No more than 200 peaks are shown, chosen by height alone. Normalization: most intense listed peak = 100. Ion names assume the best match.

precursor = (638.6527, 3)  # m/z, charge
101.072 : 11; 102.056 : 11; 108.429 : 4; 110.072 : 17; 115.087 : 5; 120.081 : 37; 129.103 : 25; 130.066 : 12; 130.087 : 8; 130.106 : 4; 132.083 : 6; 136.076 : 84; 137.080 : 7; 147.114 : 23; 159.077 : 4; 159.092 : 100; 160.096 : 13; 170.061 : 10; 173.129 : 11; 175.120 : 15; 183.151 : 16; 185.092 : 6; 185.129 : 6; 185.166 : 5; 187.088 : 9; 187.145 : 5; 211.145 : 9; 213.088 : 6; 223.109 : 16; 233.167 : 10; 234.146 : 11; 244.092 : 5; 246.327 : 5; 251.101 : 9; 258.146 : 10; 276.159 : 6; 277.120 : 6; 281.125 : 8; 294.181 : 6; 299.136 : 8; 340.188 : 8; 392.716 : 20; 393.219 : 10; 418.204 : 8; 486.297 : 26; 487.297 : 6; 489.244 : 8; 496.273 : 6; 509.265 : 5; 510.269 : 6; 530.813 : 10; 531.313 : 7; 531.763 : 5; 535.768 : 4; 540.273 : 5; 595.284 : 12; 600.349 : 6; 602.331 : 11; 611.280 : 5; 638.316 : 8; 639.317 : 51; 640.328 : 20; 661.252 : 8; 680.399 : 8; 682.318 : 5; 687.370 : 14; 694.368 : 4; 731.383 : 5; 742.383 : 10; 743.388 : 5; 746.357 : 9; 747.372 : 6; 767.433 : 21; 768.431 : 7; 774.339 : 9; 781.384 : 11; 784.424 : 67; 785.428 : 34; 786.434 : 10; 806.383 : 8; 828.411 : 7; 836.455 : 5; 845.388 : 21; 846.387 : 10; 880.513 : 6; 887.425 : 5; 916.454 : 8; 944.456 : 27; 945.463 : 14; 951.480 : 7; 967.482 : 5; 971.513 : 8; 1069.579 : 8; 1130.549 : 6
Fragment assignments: 147.114 is y1, 276.159 is y2, 486.297 is y4, 600.349 is y5, 687.370 is y6, 784.424 is y7, 392.716 is y7++, 1069.579 is y9, 251.101 is b2, 661.252 is b6, 774.339 is b7, 845.388 is b8, 944.456 is b9, 1130.549 is b10, 129.103 is y1-H2O, 130.087 is y1-NH3, 258.146 is y2-H2O, 130.066 is y2-NH3++, 223.109 is a2, 916.454 is a9, 159.077 is TG internal, 183.151 is PL-CO internal, 185.092 is PS internal, 185.129 is LA internal, 211.145 is PL internal, 281.125 is PSN-H2O internal, 299.136 is PSN internal, 340.188 is PLE internal, 638.316 is PSNPLE internal, 102.056 is imm. E, 110.072 is imm. H, 136.076 is imm. Y, 159.092 is imm. W, 130.106 is y1-H2O isotope, 137.080 is imm. Y isotope, 160.096 is imm. W isotope, 393.219 is y7++ isotope, 487.297 is y4 isotope, 785.428 is y7 isotope, 786.434 is y7 2nd isotope, 846.387 is b8 isotope, 945.463 is b9 isotope
Proposed peptides:
1. YSTGDHLAVWPSNPLEK, 99%
Molecular formula: C87H128N22O27; Calculated monoisotopic mass: 1912.9319 Da; Precursor mass error: +2.3 ppm; Share of listed intensity explained: 60%; Bond coverage: 11 of 16; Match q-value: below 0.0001; Source protein: NADPH--cytochrome P450 reductase (NCP1, P16603); Position in protein: 301-317; Measured neutral mass: 1912.936 Da; Residues the ladder does not order: Y1-S2, T3-H6, P14-L15

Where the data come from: The sample was obtained from Saccharomyces cerevisiae. Sample details: material: mitochondria; genotype: wild type; method: Orbitrap Exploris 480, DDA positive mode. The digest was prepared with trypsin. For these spectra the fragmentation method was HCD.